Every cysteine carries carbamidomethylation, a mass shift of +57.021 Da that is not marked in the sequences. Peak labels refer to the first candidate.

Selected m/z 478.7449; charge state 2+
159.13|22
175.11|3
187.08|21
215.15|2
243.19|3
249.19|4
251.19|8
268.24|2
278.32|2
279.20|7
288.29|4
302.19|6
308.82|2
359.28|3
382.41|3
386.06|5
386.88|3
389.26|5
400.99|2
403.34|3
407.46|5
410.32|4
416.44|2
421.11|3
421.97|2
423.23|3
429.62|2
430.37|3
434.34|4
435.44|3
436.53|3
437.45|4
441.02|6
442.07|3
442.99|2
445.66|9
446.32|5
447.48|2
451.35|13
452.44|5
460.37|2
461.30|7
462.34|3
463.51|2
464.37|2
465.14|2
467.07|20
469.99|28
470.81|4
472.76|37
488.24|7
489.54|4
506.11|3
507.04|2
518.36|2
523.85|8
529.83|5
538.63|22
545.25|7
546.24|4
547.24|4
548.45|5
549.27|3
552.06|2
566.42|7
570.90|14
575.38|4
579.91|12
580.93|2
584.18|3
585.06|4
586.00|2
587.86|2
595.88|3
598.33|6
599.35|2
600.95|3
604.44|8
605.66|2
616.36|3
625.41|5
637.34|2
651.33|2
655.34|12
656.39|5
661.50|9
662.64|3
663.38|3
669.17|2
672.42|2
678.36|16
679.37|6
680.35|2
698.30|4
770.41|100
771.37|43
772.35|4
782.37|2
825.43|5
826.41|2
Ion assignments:
  175.11 y1 +R
  288.29 y2 +I
  451.35 y3 +Y
  598.33 y4 +F
  655.34 y5 +G
  770.41 y6 +D
  187.08 b2 +SV
  302.19 b3 +D
  782.37 b7
  488.24 b5-H2O
  651.33 b6-H2O
  159.13 a2
  469.99 p-H2O++
  452.44 y3 isotope
  599.35 y4 isotope
  656.39 y5 isotope
  771.37 y6 isotope
Putative peptide: SVDGFYIR
ID confidence: 99%
PTMs: none; Monoisotopic mass: 955.4763 Da; Precursor mass error: -1.1 ppm; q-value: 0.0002

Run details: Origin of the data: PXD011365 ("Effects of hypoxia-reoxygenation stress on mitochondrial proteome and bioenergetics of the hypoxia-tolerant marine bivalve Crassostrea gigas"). The sample was obtained from Magallana gigas. Conditions of this sample: material: gill mitochondria; extract: phosphoprotein-enriched mitochondrial proteins. For digestion, trypsin was used. Fragments were measured at unit resolution, so match them within 0.5 m/z.